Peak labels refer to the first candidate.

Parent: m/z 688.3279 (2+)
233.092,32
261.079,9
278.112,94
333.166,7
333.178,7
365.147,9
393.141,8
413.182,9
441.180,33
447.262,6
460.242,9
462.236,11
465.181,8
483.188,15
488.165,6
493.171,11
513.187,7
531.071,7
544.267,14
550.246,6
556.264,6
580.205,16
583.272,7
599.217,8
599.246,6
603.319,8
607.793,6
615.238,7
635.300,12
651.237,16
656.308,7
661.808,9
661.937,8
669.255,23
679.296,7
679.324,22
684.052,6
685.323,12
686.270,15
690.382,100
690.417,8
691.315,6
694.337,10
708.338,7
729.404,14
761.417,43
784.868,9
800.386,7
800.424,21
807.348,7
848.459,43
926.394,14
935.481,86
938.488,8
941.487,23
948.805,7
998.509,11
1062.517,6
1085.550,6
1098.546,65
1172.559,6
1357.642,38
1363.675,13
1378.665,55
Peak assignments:
278.112,b2
333.178,y3
365.147,int. NYS
413.182,a3
441.180,b3
615.238,b5
669.255,b6-NH3
679.324,parent-H2O(2+)
686.270,b6
690.382,y6
761.417,y7
848.459,y8
935.481,y9
1098.546,y10
Candidates:
* YNYSSAPFLADK	confident
PTMs: none; Error: -3.1 ppm; Explained intensity: 50%; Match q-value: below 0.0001; Protein: ABC transporter substrate-binding protein (CCNA_02716, A0A0H3CCW7); Protein positions: 169-180; Neutral mass: 1374.641 Da; Order taken from the database: Y1-N2, P7-L9, A10-K12

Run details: The biological source of the sample is Caulobacter vibrioides NA1000. Digest: trypsin. Instrument for these spectra: timsTOF Pro.